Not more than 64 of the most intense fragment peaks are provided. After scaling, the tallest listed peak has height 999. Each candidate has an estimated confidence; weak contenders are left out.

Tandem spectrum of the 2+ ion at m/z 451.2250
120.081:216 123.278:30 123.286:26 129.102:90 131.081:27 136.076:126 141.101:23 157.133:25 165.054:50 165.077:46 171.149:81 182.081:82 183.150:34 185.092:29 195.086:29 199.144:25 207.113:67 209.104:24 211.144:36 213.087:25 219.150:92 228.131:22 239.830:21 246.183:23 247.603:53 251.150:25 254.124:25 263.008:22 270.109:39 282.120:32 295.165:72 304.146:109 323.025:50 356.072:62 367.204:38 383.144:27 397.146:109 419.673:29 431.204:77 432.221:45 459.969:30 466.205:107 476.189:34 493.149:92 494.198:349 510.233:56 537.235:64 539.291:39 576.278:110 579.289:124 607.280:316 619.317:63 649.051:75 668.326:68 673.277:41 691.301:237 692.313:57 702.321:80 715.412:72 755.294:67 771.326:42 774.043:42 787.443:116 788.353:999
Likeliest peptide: IPDSGHLY (confident)
Modifications: none; Chemical formula: C41H60N10O13; Theoretical neutral mass: 900.4341 Da; Explained intensity: 54%; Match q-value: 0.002; Neutral mass: 900.435 Da; Order taken from the database: S4-G5
Interpreted peaks: 788.353 -> y7 | 494.198 -> int(PDSGH) | 607.280 -> b6 | 691.301 -> y6 | 136.076 -> immonium Y | 579.289 -> a6 | 576.278 -> y5 | 304.146 -> b6²⁺ | 397.146 -> int(DSGH) | 182.081 -> y1 | 295.165 -> y2 | 432.221 -> y3 | 211.144 -> b2 | 183.150 -> a2 | 282.120 -> int(SGH) | 185.092 -> int(PD-CO) | 195.086 -> int(GH) | 251.150 -> int(HL) | 213.087 -> int(PD)

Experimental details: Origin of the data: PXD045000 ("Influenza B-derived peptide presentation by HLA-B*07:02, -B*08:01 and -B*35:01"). The analysed material came from Homo sapiens. Sample conditions: strain: C1R.B*35:01; material: B-lymphoblastoid cells; genotype: transfected with HLA-B*35:01; treatment: uninfected; extract: HLA class I peptides immunopurified with W6/32 antibody; fraction: pool 4. The peptides were not produced by a protease digestion step. Instrument used: Q Exactive.